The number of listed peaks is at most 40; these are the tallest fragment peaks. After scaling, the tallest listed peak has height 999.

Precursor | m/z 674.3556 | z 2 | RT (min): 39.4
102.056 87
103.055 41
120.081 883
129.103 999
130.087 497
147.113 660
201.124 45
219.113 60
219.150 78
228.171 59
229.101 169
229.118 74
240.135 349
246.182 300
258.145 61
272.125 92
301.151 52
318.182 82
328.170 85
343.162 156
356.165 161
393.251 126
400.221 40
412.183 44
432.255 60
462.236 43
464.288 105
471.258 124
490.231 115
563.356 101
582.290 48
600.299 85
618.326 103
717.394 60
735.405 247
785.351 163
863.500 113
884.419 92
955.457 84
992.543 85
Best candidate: C[Pyro-carbamidomethyl]LVEKGDVAFVK
Match probability: 70%
Identified fragments: imm(E) (102.056); imm(F) (120.081); y1-18 (129.103); y1-17 (130.087); y1 (147.113); int. VE-28 (201.124); int. AF (219.113); y2-18 (228.171); a2 (229.101); int. VE (229.118); int. EK-18 (240.135); y2 (246.182); int. EK (258.145); int. GDV (272.125); int. KGD (301.151); int. VAF (318.182); a3 (328.170); int. GDVA (343.162); b3 (356.165); y3 (393.251); int. KGDV (400.221); y8^2 (432.255); y4 (464.288); y5 (563.356); y7-18 (717.394); y7 (735.405); b7 (785.351); y8 (863.500); b8 (884.419); b9 (955.457); y9 (992.543)

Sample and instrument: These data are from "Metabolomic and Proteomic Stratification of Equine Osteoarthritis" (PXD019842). Source species: Equus caballus. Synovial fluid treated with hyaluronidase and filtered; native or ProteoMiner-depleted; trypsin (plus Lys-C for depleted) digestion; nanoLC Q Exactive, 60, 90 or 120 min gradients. The sample: material: synovial fluid; extract: native (no depletion). The digesting enzyme was trypsin. Instrument of acquisition: Q Exactive.